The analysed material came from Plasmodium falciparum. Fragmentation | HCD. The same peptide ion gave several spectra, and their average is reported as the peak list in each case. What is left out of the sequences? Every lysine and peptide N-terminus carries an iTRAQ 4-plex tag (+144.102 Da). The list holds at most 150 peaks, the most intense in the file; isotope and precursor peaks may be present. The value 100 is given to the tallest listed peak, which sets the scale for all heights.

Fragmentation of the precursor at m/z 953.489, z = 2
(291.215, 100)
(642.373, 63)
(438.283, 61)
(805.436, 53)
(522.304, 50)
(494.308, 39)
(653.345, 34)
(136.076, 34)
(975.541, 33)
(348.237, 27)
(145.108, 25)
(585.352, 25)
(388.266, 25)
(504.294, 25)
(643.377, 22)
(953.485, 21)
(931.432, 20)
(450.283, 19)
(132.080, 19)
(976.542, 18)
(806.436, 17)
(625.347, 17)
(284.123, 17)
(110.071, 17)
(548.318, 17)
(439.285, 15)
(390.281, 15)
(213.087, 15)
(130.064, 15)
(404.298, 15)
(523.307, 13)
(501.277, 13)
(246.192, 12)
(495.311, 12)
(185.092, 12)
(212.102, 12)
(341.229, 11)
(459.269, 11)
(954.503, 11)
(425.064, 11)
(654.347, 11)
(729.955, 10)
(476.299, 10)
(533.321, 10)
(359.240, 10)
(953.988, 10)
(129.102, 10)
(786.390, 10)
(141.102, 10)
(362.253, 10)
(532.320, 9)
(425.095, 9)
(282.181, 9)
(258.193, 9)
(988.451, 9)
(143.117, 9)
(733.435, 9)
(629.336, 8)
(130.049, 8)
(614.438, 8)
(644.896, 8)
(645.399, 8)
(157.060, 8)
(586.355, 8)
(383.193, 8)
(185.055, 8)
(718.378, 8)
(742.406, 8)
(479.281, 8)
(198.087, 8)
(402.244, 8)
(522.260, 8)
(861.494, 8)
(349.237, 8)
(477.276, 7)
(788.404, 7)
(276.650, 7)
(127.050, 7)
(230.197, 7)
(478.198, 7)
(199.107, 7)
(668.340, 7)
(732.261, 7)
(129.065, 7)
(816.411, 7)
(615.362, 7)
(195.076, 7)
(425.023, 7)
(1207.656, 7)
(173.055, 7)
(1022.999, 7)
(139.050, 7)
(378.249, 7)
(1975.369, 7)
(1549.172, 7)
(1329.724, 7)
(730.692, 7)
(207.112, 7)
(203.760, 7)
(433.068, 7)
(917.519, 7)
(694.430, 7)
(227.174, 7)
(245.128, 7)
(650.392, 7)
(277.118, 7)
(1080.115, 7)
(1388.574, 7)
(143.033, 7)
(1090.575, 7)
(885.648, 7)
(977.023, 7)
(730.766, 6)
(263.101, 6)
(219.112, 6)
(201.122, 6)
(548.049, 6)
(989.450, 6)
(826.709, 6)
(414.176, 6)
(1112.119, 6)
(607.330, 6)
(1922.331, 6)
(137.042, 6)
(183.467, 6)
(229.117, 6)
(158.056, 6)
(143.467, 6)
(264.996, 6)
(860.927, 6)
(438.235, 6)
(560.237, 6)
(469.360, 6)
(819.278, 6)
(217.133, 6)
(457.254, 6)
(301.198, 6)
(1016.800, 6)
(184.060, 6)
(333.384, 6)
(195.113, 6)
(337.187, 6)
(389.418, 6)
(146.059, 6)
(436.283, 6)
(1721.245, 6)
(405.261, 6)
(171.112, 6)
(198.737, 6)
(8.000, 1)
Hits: {"LTYMYDGIYGFFK": "confident, 99%"}
Cleavages seen: 12 of 12
Assigned peaks: 291.215 = y1; 438.283 = y2; 585.352 = y3; 642.373 = y4; 805.436 = y5; 975.541 = y7; 1090.575 = y8; 258.193 = b1; 359.240 = b2; 522.304 = b3; 653.345 = b4; 816.411 = b5; 931.432 = b6; 988.451 = b7; 625.347 = y4-NH3; 788.404 = y5-NH3; 341.229 = b2-H2O; 504.294 = b3-H2O; 230.197 = a1; 494.308 = a3; 953.485 = prec++; 143.117 = int. GI-CO; 171.112 = int. GI; 173.055 = int. DG; 136.076 = immonium Y; 145.108 = cleaved tag; 439.285 = y2 13C; 495.311 = a3 13C; 523.307 = b3 13C; 586.355 = y3 13C; 643.377 = y4 13C; 654.347 = b4 13C; 806.436 = y5 13C; 953.988 = prec++ 13C; 954.503 = prec++ 13C2; 976.542 = y7 13C; 989.450 = b7 13C